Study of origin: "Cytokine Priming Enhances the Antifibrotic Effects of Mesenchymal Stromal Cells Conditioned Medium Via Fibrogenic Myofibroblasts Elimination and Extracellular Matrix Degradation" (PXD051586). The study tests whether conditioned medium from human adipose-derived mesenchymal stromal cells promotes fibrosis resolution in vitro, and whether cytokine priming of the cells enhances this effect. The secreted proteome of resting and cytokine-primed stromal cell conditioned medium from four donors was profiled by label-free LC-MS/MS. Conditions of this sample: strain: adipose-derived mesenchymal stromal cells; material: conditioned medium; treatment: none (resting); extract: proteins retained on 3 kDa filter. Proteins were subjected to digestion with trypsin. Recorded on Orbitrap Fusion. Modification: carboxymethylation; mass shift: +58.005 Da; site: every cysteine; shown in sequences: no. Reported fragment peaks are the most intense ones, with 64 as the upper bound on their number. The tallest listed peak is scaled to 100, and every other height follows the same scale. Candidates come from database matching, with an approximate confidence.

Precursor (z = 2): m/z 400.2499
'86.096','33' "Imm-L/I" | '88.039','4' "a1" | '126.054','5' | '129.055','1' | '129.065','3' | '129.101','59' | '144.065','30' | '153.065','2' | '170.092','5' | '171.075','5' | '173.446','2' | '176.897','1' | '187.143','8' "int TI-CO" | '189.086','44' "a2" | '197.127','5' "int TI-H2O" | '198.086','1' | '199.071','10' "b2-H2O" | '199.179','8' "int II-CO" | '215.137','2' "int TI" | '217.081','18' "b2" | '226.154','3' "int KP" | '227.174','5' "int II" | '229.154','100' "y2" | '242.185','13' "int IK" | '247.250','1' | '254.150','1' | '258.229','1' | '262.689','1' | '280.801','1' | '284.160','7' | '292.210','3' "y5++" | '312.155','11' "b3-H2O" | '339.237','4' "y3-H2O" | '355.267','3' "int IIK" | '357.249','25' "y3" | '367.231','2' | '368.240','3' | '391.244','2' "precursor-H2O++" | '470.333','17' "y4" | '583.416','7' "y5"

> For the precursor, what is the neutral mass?
From (m/z − 1.00728) × 2 we get 798.485 Da.

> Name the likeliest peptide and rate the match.
DTIIKPL (95%)

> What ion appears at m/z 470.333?
m/z 470.333, ion y4, the last 4 residues (IKPL), charge 1+.

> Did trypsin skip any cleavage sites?
Zero.

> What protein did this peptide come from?
Alpha-2-macroglobulin (A2M, Q7SIH1, Bos taurus), residues 898 to 904.